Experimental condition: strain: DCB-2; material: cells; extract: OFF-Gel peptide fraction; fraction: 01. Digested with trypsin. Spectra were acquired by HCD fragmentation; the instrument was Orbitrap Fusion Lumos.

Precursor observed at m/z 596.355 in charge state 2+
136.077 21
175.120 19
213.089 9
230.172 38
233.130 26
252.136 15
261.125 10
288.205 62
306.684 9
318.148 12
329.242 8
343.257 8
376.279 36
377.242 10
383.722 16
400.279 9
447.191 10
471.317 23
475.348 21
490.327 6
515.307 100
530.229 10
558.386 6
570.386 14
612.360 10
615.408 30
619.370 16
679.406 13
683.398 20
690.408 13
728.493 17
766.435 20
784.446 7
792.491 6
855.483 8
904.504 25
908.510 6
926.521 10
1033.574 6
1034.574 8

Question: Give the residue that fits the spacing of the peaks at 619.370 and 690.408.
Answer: The distance between the peaks is 71.038, which fits the residue mass of alanine (A), 71.037.

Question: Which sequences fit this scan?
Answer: (+229.16)-FLEAVDLR
Confidence: 0.99

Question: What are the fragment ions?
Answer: y(1) = 175.120; whole tag = 230.172; y(2) = 288.205; b(1) = 377.242; b(2) = 490.327; b(3) = 619.370; b(4) = 690.408; b(6) = 904.504

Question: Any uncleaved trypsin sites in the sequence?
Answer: Missed cleavages: none.